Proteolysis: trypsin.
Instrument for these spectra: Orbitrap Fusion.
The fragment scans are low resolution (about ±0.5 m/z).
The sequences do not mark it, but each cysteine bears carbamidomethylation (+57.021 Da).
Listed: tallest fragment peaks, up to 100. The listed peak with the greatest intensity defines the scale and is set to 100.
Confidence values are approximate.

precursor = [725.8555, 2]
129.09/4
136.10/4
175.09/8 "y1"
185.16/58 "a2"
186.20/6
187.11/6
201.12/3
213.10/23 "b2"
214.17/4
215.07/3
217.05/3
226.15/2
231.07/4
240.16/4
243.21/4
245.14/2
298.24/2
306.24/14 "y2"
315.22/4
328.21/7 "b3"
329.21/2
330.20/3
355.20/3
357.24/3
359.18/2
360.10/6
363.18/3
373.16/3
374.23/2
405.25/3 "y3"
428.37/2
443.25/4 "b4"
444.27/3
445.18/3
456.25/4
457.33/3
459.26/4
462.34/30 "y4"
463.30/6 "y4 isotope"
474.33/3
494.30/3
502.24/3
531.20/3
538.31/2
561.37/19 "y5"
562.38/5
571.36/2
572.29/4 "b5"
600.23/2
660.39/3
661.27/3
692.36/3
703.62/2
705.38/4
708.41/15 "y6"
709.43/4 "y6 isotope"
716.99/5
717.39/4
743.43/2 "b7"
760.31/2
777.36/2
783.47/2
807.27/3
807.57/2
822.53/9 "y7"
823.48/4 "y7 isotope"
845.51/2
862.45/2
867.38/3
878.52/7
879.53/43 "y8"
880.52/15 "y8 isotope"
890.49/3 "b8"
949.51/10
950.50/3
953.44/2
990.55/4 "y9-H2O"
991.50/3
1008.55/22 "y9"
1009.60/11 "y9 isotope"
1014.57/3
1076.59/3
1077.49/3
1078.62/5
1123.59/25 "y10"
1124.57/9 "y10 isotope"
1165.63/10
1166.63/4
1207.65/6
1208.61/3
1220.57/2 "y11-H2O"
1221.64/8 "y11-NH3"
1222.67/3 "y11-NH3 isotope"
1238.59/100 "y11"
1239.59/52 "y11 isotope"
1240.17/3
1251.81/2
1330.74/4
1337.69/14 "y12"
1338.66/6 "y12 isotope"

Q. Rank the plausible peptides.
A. IVDDEGNFVGVMR, 0.99

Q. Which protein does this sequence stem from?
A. histidine kinase (Nmar_1207, A9A5U8), residues 148 to 160.

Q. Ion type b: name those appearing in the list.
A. b2, b3, b4, b5, b7 and b8.